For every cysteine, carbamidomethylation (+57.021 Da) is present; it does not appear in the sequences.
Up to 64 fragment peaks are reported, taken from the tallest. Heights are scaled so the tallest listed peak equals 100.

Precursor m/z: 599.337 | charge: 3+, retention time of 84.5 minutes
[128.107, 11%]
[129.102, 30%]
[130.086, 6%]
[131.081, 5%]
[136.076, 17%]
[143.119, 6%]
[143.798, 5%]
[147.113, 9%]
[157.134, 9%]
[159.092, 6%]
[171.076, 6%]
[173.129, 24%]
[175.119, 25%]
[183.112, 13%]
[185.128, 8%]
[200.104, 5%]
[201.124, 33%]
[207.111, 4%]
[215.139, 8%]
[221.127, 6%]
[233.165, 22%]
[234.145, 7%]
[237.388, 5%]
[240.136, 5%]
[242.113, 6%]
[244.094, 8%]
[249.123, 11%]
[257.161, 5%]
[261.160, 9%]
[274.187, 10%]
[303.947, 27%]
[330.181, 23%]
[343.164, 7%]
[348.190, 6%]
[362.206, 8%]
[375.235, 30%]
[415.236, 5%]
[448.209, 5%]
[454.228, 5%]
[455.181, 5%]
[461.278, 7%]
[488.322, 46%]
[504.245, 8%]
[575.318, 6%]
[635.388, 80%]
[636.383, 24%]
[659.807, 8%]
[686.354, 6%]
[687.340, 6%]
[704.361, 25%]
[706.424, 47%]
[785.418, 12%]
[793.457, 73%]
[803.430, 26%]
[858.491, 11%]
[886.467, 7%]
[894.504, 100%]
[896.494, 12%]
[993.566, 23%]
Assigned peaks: y1 +R (175.119), y2 +V (274.187), y3 +T (375.235), y4 +L (488.322), y5 +F (635.388), y6 +A (706.424), y7 +S (793.457), y8 +T (894.504), y9 +V (993.566), b2 +VT (201.124), b3 +F (348.190), b4 +L (461.278), b7 +AGD (704.361), b8 +V (803.430), y2-NH3 (257.161), b2-H2O (183.112), b3-H2O (330.181), b7-H2O (686.354), b8-H2O (785.418), a2 (173.129), internal LA-CO (157.134), internal LA (185.128), internal LT (215.139), internal TF-CO (221.127), internal FL-CO (233.165), internal AGD (244.094), internal TF (249.123), internal FL (261.160), internal TFL (362.206)
Putative peptide: VTFLAGDVVTSAFLTVR
Confidence: 99%
Alternatives: -
Formula: C83H134N20O24 | Calculated mass: 1794.9880 Da | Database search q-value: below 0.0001 | Protein: Obscurin (Obscn, A2AAJ9) | Observed mass: 1794.989 Da

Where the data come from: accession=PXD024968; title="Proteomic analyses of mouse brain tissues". Taxonomy: Mus musculus. The digest was prepared with trypsin. Setup: Q Exactive HF, HCD.